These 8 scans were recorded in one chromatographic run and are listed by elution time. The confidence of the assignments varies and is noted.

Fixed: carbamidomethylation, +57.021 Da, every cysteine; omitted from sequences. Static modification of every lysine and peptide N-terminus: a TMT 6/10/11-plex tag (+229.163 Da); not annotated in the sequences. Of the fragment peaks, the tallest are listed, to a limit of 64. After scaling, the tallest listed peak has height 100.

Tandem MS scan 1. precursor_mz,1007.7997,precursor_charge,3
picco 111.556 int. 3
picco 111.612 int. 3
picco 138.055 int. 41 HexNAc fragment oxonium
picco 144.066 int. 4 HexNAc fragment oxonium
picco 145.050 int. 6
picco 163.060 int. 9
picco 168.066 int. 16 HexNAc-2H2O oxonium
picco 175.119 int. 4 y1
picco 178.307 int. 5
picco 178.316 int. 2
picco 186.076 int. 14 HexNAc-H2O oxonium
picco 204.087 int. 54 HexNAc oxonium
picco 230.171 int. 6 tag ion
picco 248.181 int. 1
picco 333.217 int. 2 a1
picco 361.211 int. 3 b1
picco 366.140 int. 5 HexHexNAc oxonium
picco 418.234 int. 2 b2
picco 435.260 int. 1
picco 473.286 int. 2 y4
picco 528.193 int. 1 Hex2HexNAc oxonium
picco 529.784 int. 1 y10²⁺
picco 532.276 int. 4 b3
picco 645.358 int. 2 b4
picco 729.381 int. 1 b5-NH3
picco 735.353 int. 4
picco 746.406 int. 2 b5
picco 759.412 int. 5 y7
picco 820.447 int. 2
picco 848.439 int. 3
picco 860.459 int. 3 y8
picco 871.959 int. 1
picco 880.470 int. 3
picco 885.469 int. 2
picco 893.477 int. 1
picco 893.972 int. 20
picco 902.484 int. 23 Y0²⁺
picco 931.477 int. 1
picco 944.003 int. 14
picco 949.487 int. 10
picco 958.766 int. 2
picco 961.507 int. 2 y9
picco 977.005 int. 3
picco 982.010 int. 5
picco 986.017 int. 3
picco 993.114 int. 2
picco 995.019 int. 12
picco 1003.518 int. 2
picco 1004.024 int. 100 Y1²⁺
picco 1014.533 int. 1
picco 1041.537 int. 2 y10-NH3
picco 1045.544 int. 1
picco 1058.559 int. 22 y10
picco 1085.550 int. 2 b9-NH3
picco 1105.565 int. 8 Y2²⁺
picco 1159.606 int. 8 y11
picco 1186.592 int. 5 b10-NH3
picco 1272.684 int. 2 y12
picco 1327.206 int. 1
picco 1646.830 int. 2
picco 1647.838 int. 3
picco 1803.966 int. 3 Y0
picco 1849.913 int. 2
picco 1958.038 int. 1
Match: MGN[Glycan:HexNAc2Hex5]ITPTTGTQGQIR as its M+1 isotope, highly likely
Calculated mass: 3019.3740 Da

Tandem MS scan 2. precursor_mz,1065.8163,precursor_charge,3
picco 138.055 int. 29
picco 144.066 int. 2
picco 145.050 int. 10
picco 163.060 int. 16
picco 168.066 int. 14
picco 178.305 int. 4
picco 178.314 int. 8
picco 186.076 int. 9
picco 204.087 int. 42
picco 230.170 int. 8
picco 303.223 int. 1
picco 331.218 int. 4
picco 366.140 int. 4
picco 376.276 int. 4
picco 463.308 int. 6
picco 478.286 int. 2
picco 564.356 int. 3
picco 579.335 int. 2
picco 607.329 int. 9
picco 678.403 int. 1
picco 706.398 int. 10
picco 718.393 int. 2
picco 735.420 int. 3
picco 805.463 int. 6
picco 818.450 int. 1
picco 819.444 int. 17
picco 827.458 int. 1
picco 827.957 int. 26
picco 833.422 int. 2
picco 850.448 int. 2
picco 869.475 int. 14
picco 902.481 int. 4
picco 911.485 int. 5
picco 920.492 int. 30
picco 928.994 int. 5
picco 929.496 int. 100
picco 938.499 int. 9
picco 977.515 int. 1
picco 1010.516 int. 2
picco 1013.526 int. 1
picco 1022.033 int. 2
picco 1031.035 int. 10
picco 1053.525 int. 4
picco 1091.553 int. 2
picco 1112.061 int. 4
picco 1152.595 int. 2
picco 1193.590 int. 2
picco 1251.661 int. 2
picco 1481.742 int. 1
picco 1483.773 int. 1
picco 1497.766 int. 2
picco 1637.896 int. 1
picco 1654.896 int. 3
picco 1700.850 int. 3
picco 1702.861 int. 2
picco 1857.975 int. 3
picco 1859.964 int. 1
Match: unassigned

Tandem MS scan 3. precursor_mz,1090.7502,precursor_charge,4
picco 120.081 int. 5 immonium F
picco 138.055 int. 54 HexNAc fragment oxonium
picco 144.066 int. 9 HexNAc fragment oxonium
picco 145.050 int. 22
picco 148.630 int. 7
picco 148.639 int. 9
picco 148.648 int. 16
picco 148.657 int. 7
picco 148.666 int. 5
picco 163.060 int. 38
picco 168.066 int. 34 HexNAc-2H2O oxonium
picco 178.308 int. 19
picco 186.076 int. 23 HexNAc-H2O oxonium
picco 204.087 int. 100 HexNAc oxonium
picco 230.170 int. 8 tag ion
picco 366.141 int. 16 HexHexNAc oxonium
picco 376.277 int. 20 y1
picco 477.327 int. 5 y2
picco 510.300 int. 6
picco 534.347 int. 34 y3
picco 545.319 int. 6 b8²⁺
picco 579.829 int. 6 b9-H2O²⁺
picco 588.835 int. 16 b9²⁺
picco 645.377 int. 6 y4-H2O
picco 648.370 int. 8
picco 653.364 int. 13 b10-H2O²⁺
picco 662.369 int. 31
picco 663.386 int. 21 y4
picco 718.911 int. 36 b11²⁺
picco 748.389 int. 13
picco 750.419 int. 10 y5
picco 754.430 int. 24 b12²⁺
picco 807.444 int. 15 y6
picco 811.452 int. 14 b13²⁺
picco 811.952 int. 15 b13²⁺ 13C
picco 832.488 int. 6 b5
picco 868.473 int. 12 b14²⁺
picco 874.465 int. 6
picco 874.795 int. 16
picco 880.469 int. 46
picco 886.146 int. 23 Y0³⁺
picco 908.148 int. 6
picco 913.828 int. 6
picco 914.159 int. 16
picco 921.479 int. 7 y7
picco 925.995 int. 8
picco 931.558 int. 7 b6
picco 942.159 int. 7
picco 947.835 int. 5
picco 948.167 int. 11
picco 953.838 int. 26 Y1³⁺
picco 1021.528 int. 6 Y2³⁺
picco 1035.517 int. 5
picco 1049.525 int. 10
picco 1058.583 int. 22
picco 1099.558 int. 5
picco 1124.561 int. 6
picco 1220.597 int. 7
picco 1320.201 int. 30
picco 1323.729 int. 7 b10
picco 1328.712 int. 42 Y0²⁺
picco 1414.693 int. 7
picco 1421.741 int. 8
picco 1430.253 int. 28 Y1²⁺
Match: REFGIVSASFLANNN[Glycan:HexNAc2Hex8]GSEGTK as its M+1 isotope, highly likely
Calculated mass: 4357.9836 Da

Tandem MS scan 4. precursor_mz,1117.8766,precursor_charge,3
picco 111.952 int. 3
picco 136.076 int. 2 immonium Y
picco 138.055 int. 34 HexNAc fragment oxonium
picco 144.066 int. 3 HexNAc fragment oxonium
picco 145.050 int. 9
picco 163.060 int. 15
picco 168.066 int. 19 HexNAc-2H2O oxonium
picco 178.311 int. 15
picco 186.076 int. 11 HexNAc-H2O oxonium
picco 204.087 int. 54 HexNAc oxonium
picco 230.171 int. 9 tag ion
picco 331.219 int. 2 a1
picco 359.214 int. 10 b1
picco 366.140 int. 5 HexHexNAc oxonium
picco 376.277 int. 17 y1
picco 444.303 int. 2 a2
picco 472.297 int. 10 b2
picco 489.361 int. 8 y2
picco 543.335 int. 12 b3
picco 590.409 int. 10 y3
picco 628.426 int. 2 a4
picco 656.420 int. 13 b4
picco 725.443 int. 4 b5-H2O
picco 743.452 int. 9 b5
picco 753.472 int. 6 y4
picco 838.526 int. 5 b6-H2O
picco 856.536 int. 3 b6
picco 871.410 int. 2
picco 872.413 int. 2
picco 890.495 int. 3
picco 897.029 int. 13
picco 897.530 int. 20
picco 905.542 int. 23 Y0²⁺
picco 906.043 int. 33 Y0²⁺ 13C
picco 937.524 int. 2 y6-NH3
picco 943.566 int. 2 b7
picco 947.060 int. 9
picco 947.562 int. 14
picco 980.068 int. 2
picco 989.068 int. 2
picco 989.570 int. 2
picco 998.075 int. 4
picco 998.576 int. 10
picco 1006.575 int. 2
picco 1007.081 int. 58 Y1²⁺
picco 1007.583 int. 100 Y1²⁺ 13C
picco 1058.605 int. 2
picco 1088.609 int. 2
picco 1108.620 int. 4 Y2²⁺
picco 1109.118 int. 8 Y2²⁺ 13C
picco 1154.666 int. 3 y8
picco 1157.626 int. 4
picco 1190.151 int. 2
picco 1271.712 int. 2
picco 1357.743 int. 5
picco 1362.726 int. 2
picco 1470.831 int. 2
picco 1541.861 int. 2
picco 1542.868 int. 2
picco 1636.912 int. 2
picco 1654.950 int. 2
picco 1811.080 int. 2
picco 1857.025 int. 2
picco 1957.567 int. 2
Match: EIAISISN[Glycan:HexNAc2Hex7]YTLK as its M+1 isotope, highly likely
Calculated mass: 3349.5939 Da

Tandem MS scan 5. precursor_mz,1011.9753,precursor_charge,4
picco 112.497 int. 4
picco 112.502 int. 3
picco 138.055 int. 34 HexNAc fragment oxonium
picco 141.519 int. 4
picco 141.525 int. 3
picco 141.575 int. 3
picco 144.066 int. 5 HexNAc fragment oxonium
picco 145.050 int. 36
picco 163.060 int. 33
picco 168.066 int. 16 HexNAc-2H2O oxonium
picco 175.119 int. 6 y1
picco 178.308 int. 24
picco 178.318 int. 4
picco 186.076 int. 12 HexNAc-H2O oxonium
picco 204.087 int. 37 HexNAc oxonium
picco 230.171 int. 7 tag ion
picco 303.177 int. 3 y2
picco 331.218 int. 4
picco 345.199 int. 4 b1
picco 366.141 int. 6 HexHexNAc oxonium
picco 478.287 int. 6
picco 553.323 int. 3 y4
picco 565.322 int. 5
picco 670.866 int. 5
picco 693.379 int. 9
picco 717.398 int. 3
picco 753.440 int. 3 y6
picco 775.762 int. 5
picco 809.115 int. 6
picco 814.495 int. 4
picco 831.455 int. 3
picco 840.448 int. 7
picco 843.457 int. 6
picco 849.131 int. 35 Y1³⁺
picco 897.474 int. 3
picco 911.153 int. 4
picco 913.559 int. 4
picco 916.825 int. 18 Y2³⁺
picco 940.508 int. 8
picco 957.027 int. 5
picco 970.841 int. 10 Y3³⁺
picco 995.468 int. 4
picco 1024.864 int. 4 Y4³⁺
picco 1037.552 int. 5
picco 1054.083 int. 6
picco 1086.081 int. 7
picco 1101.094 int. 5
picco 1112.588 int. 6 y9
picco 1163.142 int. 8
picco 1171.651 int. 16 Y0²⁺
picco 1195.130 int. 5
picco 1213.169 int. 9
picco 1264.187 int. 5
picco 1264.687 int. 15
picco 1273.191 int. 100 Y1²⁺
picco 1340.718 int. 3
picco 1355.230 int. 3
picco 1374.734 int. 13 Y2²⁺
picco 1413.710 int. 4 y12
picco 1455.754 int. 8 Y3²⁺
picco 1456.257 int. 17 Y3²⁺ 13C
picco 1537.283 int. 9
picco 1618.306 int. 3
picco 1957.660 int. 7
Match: DKN[Glycan:HexNAc2Hex8]ITAEVMESLHIQR, highly likely
Calculated mass: 4043.8643 Da

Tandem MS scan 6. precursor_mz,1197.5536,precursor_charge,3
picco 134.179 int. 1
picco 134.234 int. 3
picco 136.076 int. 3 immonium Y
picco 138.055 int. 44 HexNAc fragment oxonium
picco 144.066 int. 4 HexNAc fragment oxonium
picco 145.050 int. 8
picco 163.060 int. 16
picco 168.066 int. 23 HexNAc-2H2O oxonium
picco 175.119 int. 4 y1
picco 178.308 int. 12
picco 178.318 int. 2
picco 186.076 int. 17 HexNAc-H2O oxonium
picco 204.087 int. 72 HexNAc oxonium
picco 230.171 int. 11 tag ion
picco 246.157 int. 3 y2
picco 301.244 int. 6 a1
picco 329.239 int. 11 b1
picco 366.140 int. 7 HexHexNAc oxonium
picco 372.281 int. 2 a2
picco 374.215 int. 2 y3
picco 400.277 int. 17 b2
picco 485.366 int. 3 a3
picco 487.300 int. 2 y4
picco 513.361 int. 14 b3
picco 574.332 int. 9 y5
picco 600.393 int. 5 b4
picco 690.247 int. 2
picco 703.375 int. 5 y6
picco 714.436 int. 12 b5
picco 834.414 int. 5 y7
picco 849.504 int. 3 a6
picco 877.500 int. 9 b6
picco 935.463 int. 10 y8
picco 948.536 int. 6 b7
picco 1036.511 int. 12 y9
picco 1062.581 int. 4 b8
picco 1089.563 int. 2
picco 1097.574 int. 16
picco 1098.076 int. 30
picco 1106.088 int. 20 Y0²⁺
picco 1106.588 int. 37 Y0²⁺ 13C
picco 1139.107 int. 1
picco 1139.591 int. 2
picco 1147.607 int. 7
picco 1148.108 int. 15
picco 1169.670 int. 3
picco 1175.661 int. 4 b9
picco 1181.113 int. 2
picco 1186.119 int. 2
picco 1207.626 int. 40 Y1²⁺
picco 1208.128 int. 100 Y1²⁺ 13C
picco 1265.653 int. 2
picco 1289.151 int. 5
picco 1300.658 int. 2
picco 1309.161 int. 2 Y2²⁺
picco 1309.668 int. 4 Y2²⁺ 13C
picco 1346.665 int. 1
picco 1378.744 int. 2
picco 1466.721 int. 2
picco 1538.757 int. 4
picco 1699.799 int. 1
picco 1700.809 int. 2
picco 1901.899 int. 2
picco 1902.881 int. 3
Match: VAISNYAN[Glycan:HexNAc2Hex6]LTTMESLQAR as its M+1 isotope, highly likely
Calculated mass: 3588.6325 Da

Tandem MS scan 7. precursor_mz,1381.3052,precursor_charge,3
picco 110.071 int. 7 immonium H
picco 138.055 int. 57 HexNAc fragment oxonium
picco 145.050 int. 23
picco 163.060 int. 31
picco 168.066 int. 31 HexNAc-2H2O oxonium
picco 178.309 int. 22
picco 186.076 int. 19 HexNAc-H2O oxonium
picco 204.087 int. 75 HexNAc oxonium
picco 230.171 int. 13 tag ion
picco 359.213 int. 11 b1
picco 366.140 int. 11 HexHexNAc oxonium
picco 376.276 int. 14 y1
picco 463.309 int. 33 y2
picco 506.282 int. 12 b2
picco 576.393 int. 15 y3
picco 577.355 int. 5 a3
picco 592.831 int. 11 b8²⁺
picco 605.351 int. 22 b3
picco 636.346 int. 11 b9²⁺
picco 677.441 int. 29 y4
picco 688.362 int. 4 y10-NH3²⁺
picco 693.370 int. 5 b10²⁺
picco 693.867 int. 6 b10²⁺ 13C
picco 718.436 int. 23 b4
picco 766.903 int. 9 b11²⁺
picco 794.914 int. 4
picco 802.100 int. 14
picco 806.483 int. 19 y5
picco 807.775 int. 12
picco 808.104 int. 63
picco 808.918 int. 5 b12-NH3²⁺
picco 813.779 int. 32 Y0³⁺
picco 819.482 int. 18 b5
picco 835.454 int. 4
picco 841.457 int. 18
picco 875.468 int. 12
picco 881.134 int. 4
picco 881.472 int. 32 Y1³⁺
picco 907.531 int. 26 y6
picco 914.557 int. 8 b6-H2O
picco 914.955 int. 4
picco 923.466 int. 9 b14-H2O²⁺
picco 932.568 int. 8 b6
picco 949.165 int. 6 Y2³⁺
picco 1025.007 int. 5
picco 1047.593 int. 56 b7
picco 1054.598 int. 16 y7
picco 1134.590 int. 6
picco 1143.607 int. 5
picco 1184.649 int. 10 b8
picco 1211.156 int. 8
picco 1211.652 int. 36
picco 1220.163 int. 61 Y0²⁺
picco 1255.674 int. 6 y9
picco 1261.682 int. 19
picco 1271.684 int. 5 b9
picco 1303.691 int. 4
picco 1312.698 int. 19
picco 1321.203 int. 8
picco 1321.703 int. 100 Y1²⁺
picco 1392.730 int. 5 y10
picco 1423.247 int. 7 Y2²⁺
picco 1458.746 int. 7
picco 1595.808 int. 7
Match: EFVLTLDHSN[Glycan:HexNAc2Hex8]FTETISK, highly likely
Calculated mass: 4140.8912 Da

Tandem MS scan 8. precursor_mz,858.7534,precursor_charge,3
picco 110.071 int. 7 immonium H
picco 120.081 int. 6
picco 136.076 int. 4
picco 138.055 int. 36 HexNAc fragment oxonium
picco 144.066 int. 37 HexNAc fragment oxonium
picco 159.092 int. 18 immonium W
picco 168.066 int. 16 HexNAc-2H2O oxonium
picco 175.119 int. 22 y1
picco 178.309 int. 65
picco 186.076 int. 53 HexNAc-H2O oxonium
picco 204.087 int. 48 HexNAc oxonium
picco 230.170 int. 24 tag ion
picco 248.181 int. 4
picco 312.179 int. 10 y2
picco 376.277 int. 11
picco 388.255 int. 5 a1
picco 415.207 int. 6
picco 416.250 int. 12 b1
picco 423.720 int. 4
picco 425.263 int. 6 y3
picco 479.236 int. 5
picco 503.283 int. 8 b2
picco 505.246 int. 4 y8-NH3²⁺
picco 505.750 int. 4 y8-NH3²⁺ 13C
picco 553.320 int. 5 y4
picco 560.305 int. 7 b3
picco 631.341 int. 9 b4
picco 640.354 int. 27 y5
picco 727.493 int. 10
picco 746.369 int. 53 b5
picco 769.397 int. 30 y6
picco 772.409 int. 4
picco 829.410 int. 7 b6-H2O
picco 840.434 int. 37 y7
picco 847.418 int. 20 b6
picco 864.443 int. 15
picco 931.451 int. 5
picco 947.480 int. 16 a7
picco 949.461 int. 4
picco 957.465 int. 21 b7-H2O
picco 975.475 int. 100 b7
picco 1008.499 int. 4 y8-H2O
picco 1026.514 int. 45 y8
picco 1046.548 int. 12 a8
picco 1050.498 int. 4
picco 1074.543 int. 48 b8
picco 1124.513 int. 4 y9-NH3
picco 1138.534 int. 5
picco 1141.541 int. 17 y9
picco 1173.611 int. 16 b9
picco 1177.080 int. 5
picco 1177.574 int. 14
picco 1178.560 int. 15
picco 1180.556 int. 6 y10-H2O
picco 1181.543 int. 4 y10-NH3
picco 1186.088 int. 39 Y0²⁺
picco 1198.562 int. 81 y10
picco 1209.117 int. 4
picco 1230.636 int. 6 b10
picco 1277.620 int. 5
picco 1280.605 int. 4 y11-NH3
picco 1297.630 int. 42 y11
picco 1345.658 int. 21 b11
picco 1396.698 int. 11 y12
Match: WSGADTQVVGDWAESQLHR with O-linked sugar of composition HexNAc1 (+203.079 Da) (unlocalised), highly likely

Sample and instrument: Sample from Arabidopsis thaliana. Conditions of this sample: strain: Col-4; material: seedlings; genotype: wild type; medium: half-strength Murashige and Skoog, 1% sucrose, agar; fraction: 5. The protease used was trypsin. Acquisition details: instrument Orbitrap Fusion Lumos, fragmentation HCD.